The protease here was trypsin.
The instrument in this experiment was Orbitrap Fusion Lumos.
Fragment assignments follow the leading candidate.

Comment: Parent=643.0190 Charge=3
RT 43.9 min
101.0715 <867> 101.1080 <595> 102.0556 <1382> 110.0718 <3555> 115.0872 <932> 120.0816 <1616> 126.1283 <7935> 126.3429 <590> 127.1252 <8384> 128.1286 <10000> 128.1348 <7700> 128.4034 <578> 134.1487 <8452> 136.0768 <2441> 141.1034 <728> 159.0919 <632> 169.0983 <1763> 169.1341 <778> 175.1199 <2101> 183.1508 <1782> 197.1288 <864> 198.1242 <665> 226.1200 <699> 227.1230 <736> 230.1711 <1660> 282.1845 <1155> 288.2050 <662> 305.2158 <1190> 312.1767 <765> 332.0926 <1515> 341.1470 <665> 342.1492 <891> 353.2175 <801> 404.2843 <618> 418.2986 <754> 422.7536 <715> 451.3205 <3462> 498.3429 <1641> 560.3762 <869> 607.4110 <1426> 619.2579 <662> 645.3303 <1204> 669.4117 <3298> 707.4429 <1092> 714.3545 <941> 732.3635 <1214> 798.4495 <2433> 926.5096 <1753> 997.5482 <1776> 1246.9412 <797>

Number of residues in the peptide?
It contains 18 residues.

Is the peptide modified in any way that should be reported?
Negative.

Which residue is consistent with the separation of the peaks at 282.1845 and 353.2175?
The step is 71.0330; alanine (A) has residue mass 71.0371 and matches it.

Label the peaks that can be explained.
175.1199: y1+ +R
288.2050: y2+ +L
498.3429: y4+ +PI
669.4117: y6+ +GN
798.4495: y7+ +E
926.5096: y8+ +Q
997.5482: y9+ +A
169.0983: b2+ +PA
282.1845: b3+ +L
353.2175: b4+ +A
645.3303: b6+ +YE
732.3635: b7+ +S
714.3545: b7-H2O+
141.1034: a2+
101.0715: imm. Q
102.0556: imm. E
136.0768: imm. Y

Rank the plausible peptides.
PALAYESVVAQEGNPILR - 99%

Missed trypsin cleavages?
No, none.

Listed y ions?
y1, y2, y4, y6, y7, y8 and y9.

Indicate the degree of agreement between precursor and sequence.
Calc. m/z 643.0143, error +7.3 ppm.